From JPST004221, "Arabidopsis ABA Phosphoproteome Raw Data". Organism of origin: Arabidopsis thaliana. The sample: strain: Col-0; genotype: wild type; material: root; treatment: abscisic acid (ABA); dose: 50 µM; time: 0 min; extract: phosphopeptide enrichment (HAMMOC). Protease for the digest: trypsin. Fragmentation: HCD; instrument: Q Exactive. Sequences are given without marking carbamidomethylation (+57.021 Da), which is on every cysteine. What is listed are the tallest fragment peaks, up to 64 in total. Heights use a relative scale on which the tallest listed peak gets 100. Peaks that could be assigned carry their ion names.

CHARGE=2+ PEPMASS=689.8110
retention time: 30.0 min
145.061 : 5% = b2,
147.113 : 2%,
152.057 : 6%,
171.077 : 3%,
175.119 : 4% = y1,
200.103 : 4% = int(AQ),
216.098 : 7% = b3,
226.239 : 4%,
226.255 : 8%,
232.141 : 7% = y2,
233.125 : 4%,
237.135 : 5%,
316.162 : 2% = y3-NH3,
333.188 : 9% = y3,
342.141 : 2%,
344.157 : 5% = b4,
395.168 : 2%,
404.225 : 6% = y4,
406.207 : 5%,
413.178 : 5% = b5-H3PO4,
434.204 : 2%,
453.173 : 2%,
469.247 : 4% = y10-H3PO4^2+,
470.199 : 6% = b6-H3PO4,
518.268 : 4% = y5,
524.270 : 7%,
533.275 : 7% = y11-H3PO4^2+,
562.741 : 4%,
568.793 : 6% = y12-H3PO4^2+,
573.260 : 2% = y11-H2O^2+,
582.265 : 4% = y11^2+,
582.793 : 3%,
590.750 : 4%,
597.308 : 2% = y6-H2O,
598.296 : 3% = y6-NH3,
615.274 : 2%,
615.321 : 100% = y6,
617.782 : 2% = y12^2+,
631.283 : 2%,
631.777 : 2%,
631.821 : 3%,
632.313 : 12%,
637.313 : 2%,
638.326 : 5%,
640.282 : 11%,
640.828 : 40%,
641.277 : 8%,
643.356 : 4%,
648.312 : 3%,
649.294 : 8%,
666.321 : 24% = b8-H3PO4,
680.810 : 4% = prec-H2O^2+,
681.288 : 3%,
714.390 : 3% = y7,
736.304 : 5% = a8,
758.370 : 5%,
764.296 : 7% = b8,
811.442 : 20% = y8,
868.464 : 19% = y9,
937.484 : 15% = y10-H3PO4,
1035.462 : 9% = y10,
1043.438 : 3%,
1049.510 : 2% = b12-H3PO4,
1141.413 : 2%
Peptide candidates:
  SGAQS[+79.9663]GPVPNATGR - almost certain, 99%
Mods: phosphorylation on S5; Theoretical neutral mass: 1377.6038 Da; Share of listed intensity explained: 63%; Bond coverage: 12 of 13; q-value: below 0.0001; Organism: Arabidopsis thaliana